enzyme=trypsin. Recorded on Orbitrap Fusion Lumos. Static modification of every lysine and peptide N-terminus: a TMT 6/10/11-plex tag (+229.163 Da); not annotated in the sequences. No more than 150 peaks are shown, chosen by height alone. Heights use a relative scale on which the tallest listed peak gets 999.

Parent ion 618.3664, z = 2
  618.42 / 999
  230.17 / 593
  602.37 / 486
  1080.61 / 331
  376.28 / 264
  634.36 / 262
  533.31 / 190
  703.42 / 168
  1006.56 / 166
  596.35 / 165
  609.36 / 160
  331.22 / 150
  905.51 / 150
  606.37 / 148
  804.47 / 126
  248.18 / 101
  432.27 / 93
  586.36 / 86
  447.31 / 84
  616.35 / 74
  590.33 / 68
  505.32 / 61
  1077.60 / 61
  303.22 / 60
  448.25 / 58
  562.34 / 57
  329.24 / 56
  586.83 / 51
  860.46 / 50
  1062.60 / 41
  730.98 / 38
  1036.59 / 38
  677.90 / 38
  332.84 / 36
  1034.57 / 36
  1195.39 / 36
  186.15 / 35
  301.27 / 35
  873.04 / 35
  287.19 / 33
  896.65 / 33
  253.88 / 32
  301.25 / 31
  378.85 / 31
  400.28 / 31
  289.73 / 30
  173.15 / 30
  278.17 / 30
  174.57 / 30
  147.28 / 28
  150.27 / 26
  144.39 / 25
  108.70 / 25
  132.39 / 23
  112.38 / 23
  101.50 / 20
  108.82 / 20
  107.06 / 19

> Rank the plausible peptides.
TTTTPEK
Confidence: 99%

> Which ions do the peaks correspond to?
230.17 = whole tag; 303.22 = a1+; 331.22 = b1+; 376.28 = y1+; 432.27 = b2+; 505.32 = y2+; 533.31 = b3+; 602.37 = y3+; 606.37 = a4+; 609.36 = precursor-H2O++; 616.35 = b4-H2O+; 634.36 = b4+; 703.42 = y4+; 804.47 = y5+; 860.46 = b6+; 905.51 = y6+

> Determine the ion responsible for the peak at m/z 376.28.
It is y1+ at m/z 376.28: the last residue (K), charge 1+.